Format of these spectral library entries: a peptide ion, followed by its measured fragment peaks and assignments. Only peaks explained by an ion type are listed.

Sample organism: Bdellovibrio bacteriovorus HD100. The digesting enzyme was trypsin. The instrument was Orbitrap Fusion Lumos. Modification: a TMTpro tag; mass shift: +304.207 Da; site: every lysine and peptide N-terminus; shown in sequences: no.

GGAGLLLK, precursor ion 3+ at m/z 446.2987
419.256 / 7 b2
451.319 / 85 y1
462.301 / 5 a3
490.293 / 12 b3
547.314 / 100 b4
564.403 / 54 y2
632.402 / 29 a5
660.398 / 82 b5
677.486 / 6 y3
773.484 / 17 b6
Posterior probability: 99%